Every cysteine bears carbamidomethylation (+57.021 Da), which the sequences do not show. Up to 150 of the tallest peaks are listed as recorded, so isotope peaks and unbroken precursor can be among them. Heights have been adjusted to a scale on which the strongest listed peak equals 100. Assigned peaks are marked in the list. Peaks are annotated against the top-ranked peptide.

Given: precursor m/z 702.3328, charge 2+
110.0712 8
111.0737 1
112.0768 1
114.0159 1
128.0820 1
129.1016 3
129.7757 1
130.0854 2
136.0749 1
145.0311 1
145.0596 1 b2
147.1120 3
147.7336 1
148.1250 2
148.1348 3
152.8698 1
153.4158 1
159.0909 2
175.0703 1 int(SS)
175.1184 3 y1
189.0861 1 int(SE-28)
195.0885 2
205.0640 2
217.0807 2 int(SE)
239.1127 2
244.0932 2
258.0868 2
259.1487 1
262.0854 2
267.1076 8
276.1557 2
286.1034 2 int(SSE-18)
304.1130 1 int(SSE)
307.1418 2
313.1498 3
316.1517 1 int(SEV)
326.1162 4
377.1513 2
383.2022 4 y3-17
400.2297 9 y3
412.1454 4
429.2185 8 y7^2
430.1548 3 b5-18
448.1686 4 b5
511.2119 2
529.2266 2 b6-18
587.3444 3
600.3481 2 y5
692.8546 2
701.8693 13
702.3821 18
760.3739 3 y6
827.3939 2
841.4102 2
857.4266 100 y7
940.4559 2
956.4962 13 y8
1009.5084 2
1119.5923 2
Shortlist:
1. GSSSEVPCSLPQR (99%)
Formula: C56H94N18O22S
Calculated monoisotopic mass: 1402.6511 Da
Error: -0.0 ppm
Matched intensity: 58%
Measured neutral mass: 1402.651 Da
Order not shown by the fragments: G1-S2, S3-E5, S9-L10, P11-Q12

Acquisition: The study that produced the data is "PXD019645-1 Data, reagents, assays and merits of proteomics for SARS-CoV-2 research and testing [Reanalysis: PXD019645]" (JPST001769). The enzyme used for digestion was trypsin. Data were collected on Orbitrap Fusion Lumos.